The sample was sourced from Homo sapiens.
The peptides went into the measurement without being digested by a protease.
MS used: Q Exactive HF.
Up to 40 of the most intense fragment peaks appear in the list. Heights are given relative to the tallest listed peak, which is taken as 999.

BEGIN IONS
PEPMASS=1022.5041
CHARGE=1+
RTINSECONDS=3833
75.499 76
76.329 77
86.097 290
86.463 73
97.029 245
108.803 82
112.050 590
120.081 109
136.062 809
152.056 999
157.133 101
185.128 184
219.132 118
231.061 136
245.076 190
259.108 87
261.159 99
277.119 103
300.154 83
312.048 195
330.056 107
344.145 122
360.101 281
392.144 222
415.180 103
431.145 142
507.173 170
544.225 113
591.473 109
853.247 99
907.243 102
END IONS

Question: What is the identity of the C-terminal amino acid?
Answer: Valine (V).

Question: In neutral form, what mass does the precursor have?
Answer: Subtract 1.00728 from the m/z and multiply the result by 1: 1021.497 Da.

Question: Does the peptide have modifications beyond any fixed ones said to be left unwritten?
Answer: Nope.

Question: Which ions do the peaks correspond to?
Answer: 86.097 (immonium L/I), 120.081 (immonium F), 157.133 (a_2), 185.128 (b_2), 219.132 (y_2), 300.154 (b_3), 415.180 (b_4), 544.225 (b_5)

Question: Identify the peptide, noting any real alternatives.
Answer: ALDDEFITV
Estimated confidence: 0.98